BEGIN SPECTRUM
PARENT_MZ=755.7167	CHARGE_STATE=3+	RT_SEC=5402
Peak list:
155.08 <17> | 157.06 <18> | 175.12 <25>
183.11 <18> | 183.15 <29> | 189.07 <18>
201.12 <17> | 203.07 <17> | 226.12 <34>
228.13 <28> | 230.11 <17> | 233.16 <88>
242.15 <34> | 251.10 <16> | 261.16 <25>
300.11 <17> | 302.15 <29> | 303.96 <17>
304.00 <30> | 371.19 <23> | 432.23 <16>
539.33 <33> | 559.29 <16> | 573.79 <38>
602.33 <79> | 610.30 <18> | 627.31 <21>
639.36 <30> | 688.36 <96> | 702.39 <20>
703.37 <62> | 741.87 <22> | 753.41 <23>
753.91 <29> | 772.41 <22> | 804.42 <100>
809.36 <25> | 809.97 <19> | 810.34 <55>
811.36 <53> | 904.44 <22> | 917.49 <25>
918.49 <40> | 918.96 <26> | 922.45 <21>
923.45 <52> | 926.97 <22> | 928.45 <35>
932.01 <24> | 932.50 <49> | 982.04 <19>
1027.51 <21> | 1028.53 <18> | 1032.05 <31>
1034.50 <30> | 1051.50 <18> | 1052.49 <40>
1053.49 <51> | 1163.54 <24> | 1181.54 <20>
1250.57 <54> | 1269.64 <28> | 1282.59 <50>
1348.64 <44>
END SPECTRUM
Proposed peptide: SDPIQELHDLAEITTPDRSK - 0.99
Mods: none
Molecular formula: C96H157N27O36
Calculated monoisotopic mass: 2264.1285 Da
Error: -0.1 ppm
Explained intensity: 30%
Cleavages seen: 10 of 19
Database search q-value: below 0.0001
Protein: Endoplasmic reticulum resident protein 44 (ERP44, Q3T0L2)
Species: Bos taurus
Interpreted peaks: b_2 203.07, b_3 300.11, int. IQE 371.19, y_10²⁺ 559.29, y_5 602.33, b_11²⁺ 610.30, y_18³⁺ 688.36, y_6 703.37, y_13²⁺ 741.87, y_7 804.42, y_8 917.49, y_16²⁺ 926.97, y_9-H2O 1028.53, y_18²⁺ 1032.05, b_19-NH3²⁺ 1051.50, b_12 1348.64

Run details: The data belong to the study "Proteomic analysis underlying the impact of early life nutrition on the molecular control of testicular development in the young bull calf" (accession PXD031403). Sample origin: Bos taurus. Experimental condition: material: testes parenchyma. For digestion, trypsin was used. Instrument: Q Exactive; fragmentation: HCD.